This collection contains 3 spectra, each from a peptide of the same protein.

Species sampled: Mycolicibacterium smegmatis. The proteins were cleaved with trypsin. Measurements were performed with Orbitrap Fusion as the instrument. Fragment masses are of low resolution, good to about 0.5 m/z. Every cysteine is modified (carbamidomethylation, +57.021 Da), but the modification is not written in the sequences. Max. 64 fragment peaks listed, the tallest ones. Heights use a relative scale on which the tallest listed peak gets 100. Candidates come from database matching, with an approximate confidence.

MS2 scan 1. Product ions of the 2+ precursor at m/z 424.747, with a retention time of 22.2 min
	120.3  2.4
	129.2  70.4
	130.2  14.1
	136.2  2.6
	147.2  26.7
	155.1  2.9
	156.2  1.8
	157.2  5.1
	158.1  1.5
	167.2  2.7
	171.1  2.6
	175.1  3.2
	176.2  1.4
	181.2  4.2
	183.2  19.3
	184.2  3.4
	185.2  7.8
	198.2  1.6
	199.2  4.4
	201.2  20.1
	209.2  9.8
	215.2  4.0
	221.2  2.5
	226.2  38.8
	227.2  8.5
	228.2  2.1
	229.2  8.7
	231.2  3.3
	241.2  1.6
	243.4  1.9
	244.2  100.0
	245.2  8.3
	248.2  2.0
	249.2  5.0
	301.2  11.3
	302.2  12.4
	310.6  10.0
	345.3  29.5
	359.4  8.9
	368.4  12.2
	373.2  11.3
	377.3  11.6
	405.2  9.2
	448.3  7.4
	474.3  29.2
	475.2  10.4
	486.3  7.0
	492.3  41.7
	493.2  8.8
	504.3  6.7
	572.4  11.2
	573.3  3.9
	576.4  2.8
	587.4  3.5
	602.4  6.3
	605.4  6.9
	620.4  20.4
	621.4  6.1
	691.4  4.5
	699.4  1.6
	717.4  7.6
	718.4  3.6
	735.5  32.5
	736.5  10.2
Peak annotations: y(2) = 244.2; y(1)-H2O = 129.2; y(4) = 492.3; y(2)-H2O = 226.2; y(6) = 735.5; y(3) = 345.3; y(4)-H2O = 474.3; y(1) = 147.2; y(5) = 620.4; a(2) = 201.2; y(6)++ = 368.4; y(4)-H2O iso1 = 475.2; y(6) iso1 = 736.5; y(5)++ = 310.6; y(6)-H2O++ = 359.4; y(4) iso1 = 493.2; b(2) = 229.2; y(6)-H2O = 717.4; b(4)-H2O = 486.3; b(5) = 605.4; b(4) = 504.3; y(5)-H2O = 602.4; y(5) iso1 = 621.4; b(5)-H2O = 587.4; imm(F) = 120.3
Candidates: {"LDKFTPK": "99%"}

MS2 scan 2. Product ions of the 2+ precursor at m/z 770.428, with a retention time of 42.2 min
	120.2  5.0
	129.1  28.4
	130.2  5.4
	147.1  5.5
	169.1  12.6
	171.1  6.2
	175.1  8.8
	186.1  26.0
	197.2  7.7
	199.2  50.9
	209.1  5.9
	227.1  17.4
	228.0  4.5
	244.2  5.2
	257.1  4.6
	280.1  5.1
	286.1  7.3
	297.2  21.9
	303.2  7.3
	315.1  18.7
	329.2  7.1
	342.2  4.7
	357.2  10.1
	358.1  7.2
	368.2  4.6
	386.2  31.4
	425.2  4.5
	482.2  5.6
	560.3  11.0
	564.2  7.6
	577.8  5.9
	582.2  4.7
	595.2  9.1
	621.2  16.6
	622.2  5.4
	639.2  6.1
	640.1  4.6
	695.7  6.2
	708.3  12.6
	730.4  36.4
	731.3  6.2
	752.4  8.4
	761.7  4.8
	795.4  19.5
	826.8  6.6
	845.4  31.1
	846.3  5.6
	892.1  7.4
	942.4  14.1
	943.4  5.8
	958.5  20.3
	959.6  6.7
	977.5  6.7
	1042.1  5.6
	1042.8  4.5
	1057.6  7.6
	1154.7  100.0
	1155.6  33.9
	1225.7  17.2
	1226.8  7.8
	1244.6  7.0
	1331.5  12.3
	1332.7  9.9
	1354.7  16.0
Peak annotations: y(11) = 1154.7; y(7) = 730.4; y(11) iso1 = 1155.6; b(4) = 386.2; y(8) = 845.4; b(2) = 186.1; b(3)-H2O = 297.2; y(9) = 958.5; b(3) = 315.1; y(12) = 1225.7; y(13) = 1354.7; b(2)-NH3 = 169.1; y(5) = 560.3; y(1) = 175.1; y(12) iso1 = 1226.8; y(10) = 1057.6; b(6)-H2O = 564.2; y(2)-NH3 = 286.1; y(2) = 303.2; y(9) iso1 = 959.6; y(7) iso1 = 731.3; y(11)++ = 577.8; y(8) iso1 = 846.3; b(6) = 582.2; b(4)-H2O = 368.2
Candidates: {"GKEAPVIDGLTGVQR": "99%"}

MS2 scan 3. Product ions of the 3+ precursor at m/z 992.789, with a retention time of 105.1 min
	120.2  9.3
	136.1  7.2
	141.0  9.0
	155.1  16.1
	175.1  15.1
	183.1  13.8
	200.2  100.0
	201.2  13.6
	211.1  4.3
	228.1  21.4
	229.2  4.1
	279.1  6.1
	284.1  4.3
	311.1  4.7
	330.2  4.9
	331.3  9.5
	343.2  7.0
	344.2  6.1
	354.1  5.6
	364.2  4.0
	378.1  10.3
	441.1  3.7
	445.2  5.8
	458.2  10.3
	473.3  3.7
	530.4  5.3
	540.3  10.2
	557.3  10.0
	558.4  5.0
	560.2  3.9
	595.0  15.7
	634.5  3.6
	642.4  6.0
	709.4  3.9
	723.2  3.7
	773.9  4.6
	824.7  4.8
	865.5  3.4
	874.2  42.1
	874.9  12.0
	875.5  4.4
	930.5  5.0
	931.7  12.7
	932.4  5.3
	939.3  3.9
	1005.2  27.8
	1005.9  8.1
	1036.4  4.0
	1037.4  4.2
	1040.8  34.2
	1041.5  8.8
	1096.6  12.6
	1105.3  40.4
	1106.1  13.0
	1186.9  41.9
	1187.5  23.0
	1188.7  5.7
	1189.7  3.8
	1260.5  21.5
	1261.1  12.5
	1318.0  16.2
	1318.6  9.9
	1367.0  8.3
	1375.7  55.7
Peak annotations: a(2) = 200.2; y(14)++ = 874.2; y(19)++ = 1186.9; y(18)++ = 1105.3; y(17)++ = 1040.8; y(16)++ = 1005.2; y(20)++ = 1260.5; b(2) = 228.1; y(21)++ = 1318.0; y(9)++ = 595.0; y(1) = 175.1; y(15)++ = 931.7; b(4) = 458.2; y(4)-NH3 = 540.3; y(4) = 557.3; y(2) = 331.3; imm(F) = 120.2; y(8)-H2O = 1041.5; imm(Y) = 136.1; b(3) = 343.2; y(8)++ = 530.4; y(13)++ = 824.7; y(12)++ = 773.9; b(2)-NH3 = 211.1; y(11)++ = 709.4; b(4)-NH3 = 441.1
Candidates: {"NIDDFYEAFDVTENDELFLEPERR": "99%"}

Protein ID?
PgPepO oligopeptidase Metallo peptidase MEROPS family M13 (MSMEI_0227, I7FCS2).

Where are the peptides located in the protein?
LDKFTPK (396-402), GKEAPVIDGLTGVQR (584-598), NIDDFYEAFDVTENDELFLEPERR (638-661).

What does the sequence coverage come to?
Coverage by residue: 46 of 666 (7%).